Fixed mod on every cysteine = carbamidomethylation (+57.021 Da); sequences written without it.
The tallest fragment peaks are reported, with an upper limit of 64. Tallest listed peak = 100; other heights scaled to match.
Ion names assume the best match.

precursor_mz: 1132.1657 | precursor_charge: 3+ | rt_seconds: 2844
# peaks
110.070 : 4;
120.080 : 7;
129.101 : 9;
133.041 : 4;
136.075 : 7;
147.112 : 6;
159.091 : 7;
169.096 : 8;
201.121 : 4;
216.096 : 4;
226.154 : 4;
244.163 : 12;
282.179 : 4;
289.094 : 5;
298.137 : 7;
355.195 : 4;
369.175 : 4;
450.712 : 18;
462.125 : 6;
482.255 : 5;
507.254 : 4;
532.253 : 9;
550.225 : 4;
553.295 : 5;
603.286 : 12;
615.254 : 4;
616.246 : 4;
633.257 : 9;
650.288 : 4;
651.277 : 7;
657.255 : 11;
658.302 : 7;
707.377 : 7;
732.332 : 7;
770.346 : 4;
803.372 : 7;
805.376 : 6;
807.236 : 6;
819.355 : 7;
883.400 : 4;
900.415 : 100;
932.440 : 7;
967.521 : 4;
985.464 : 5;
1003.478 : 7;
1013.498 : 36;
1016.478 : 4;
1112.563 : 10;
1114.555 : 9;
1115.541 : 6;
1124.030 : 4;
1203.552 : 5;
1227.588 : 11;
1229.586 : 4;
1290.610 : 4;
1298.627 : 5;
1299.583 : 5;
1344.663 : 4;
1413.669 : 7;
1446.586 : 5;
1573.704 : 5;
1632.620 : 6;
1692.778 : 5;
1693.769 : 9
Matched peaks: 120.08 [Imm-F]; 129.10 [y_1-H2O]; 133.04 [Imm-C(cam)]; 147.11 [y_1]; 159.09 [Imm-W]; 169.10 [internal PA]; 216.10 [internal ASG]; 226.15 [y_2-H2O]; 244.16 [y_2]; 282.18 [internal PAL]; 289.09 [internal CQ]; 298.14 [internal PAE]; 355.20 [y_3-NH3]; 369.18 [internal PAEA]; 450.71 [y_8(2+)]; 462.13 [internal CDAD]; 482.26 [internal PALAE]; 507.25 [y_9(2+)]; 532.25 [y_4]; 550.23 [b_4]; 553.30 [internal PALAEA]; 603.29 [y_5]; 633.26 [b_5-H2O]; 651.28 [b_5]; 657.26 [internal PAEACQ]; 732.33 [y_6]; 803.37 [y_7]; 819.36 [b_7]; 883.40 [y_8-NH3]; 900.42 [y_8]; 932.44 [b_8]; 985.46 [b_9-H2O]; 1003.48 [b_9]; 1013.50 [y_9]; 1112.56 [y_10]; 1203.55 [b_11]; 1227.59 [y_11]; 1290.61 [b_12]; 1298.63 [y_12]; 1413.67 [y_13]; 1573.70 [y_14]
Match: TN[Deamidated]FWTPALAEASGEGCQCDADVLPAEACQPK
Assignment confidence: likely, 75%
Also possible: none

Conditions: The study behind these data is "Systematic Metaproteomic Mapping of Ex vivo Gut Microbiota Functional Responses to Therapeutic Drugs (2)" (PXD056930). Experimental condition: organism: human gut metagenome; material: feces (ex vivo cultured gut microbiota). The protease used was trypsin. Acquisition details: instrument Orbitrap Exploris 480, fragmentation HCD.